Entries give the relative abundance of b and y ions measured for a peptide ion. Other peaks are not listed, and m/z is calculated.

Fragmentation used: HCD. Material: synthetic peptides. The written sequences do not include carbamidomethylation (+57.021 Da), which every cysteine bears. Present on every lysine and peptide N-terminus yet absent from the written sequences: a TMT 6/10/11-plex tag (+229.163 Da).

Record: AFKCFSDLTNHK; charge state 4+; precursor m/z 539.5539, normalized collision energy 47
• 257.171 → 34 y(2) 2+
• 301.207 → 21 b(1)
• 314.192 → 4 y(3) 2+
• 364.716 → 2 y(4) 2+
• 376.276 → 100 y(1)
• 403.270 → 40 b(3) 2+
• 448.276 → 10 b(2)
• 483.286 → 36 b(4) 2+
• 513.335 → 27 y(2)
• 556.820 → 11 b(5) 2+
• 600.336 → 9 b(6) 2+
• 627.378 → 9 y(3)
• 657.849 → 91 b(7) 2+
• 714.391 → 3 b(8) 2+
• 728.425 → 4 y(4)
• 764.915 → 1 b(9) 2+

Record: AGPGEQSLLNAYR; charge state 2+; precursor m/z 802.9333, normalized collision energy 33
• 175.119 → 78 y(1)
• 301.207 → 100 b(1)
• 338.182 → 11 y(2)
• 358.229 → 61 b(2)
• 409.219 → 11 y(3)
• 512.303 → 11 b(4)
• 523.262 → 11 y(4)
• 636.346 → 11 y(5)
• 641.346 → 33 b(5)
• 749.430 → 6 y(6)
• 769.404 → 17 b(6)
• 836.462 → 11 y(7)
• 856.436 → 22 b(7)
• 964.521 → 17 y(8)
• 969.520 → 17 b(8)
• 1082.604 → 6 b(9)
• 1247.638 → 11 y(11)
• 1267.684 → 6 b(11)
• 1304.659 → 11 y(12)

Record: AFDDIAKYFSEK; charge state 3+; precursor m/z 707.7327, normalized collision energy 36
• 301.207 → 38 b(1)
• 376.276 → 41 y(1)
• 448.276 → 14 b(2)
• 505.318 → 16 y(2)
• 563.303 → 65 b(3)
• 592.350 → 43 y(3)
• 610.358 → 52 b(7) 2+
• 630.374 → 22 y(6) 2+
• 665.892 → 27 y(7) 2+
• 678.330 → 100 b(4)
• 691.890 → 41 b(8) 2+
• 722.434 → 96 y(8) 2+
• 739.419 → 46 y(4)
• 765.424 → 23 b(9) 2+
• 779.948 → 60 y(9) 2+
• 791.414 → 20 b(5)
• 808.940 → 12 b(10) 2+
• 837.461 → 16 y(10) 2+
• 862.451 → 19 b(6)
• 873.461 → 20 b(11) 2+
• 902.482 → 51 y(5)
• 910.995 → 36 y(11) 2+
• 1219.709 → 3 b(7)
• 1259.740 → 5 y(6)
• 1330.777 → 6 y(7)
• 1382.772 → 3 b(8)
• 1443.861 → 1 y(8)
• 1529.840 → 1 b(9)

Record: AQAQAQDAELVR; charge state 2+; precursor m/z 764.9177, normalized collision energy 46
• 175.119 → 100 y(1)
• 274.187 → 13 y(2)
• 301.207 → 68 b(1)
• 387.271 → 29 y(3)
• 429.266 → 69 b(2)
• 500.303 → 39 b(3)
• 516.314 → 4 y(4)
• 587.351 → 50 y(5)
• 628.362 → 45 b(4)
• 699.399 → 16 b(5)
• 702.378 → 4 y(6)
• 827.457 → 4 b(6)
• 830.437 → 2 y(7)
• 901.474 → 3 y(8)
• 942.484 → 13 b(7)
• 1013.521 → 4 b(8)
• 1029.532 → 1 y(9)
• 1100.569 → 3 y(10)
• 1142.564 → 3 b(9)
• 1228.628 → 1 y(11)

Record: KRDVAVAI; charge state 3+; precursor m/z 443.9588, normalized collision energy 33
• 132.102 → 43 y(1)
• 203.139 → 30 y(2)
• 372.268 → 2 b(2) 2+
• 429.782 → 19 b(3) 2+
• 479.316 → 8 b(4) 2+
• 514.834 → 78 b(5) 2+
• 564.369 → 100 b(6) 2+
• 599.887 → 72 b(7) 2+
• 1028.662 → 2 b(5)

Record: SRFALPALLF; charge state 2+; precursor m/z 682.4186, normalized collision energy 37
• 166.086 → 8 y(1)
• 279.170 → 11 y(2)
• 402.750 → 9 b(5) 2+
• 451.276 → 31 b(6) 2+
• 473.303 → 12 b(2)
• 486.795 → 100 b(7) 2+
• 543.337 → 83 b(8) 2+
• 560.344 → 2 y(5)
• 599.879 → 20 b(9) 2+
• 620.372 → 1 b(3)
• 691.409 → 5 b(4)
• 804.493 → 15 b(5)
• 901.546 → 3 b(6)
• 972.583 → 48 b(7)
• 1085.667 → 30 b(8)
• 1198.751 → 2 b(9)

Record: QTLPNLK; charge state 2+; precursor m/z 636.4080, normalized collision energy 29
• 358.229 → 31 b(1)
• 376.276 → 17 y(1)
• 459.276 → 28 b(2)
• 489.360 → 5 y(2)
• 572.361 → 67 b(3)
• 603.403 → 3 y(3)
• 700.456 → 100 y(4)
• 783.456 → 5 b(5)
• 813.540 → 19 y(5)
• 896.540 → 9 b(6)
• 914.587 → 30 y(6)

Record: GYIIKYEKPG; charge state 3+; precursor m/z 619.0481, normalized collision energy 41
• 173.092 → 19 y(2)
• 287.192 → 29 b(1)
• 450.255 → 75 b(2)
• 517.344 → 23 b(5) 2+
• 530.350 → 40 y(3)
• 563.339 → 100 b(3)
• 590.361 → 21 y(6) 2+
• 598.876 → 19 b(6) 2+
• 646.903 → 21 y(7) 2+
• 659.393 → 27 y(4)
• 663.397 → 60 b(7) 2+
• 676.423 → 62 b(4)
• 703.445 → 15 y(8) 2+
• 784.976 → 6 y(9) 2+
• 822.456 → 52 y(5)
• 1033.681 → 10 b(5)
• 1179.714 → 10 y(6)
• 1325.787 → 6 b(7)

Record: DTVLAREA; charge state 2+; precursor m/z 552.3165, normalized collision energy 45
• 219.098 → 5 y(2)
• 345.197 → 64 b(1)
• 375.199 → 12 y(3)
• 443.271 → 15 b(6) 2+
• 446.245 → 95 b(2)
• 507.793 → 3 b(7) 2+
• 545.313 → 100 b(3)
• 559.320 → 8 y(5)
• 658.397 → 48 b(4)
• 729.434 → 14 b(5)
• 759.436 → 31 y(7)

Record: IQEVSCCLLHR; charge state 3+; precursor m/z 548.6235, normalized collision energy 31
• 156.593 → 2 y(2) 2+
• 175.119 → 22 y(1)
• 213.135 → 2 y(3) 2+
• 269.677 → 2 y(4) 2+
• 312.178 → 30 y(2)
• 343.254 → 10 b(1)
• 349.692 → 7 y(5) 2+
• 425.262 → 35 y(3)
• 429.707 → 16 y(6) 2+
• 471.313 → 30 b(2)
• 473.223 → 23 y(7) 2+
• 522.758 → 6 y(8) 2+
• 538.346 → 29 y(4)
• 600.355 → 100 b(3)
• 698.377 → 43 y(5)
• 699.424 → 41 b(4)
• 735.376 → 3 b(10) 2+
• 786.456 → 23 b(5)
• 858.407 → 32 y(6)
• 945.439 → 60 y(7)
• 1044.508 → 3 y(8)
• 1106.517 → 9 b(7)
• 1219.601 → 5 b(8)
• 1332.685 → 3 b(9)